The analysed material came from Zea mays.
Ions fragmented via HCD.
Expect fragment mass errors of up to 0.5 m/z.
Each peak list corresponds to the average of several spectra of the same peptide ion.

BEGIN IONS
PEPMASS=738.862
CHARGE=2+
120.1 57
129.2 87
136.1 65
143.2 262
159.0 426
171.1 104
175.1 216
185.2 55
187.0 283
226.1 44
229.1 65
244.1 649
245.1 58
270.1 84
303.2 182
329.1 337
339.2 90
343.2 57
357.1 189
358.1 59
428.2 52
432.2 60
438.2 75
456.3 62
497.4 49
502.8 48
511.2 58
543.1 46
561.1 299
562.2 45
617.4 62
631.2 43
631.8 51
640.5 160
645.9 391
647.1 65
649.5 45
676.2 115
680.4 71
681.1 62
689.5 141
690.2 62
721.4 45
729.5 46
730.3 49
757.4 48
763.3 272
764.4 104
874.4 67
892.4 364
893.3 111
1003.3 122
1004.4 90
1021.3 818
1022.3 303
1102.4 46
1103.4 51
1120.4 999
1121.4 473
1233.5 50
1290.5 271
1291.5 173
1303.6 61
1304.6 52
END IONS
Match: SVGIVEESDEEKR
Confidence in the match: 99%
Modified residues: none; Monoisotopic mass: 1475.7104 Da; Cleavages seen: 10 of 12
What each peak is:
y1: 175.1
y2: 303.2
y3: 432.2
y5: 676.2
y6: 763.3
y7: 892.4
y8: 1021.3
y8^2: 511.2
y9: 1120.4
y10: 1233.5
y10^2: 617.4
y11: 1290.5
y11^2: 645.9
b2: 187.0
b3: 244.1
b4: 357.1
b5: 456.3
y4-18: 543.1
y7-18: 874.4
y8-18: 1003.3
y9-18: 1102.4
y9-17: 1103.4
b3-18: 226.1
b4-18: 339.2
b5-18: 438.2
a2: 159.0
a4: 329.1
a5: 428.2
y4 or y9^2: 561.1
b4 13C: 358.1
y6 13C: 764.4
y7 13C: 893.3
y8-18 13C: 1004.4
y8 13C: 1022.3
y9 13C: 1121.4
y11 13C: 1291.5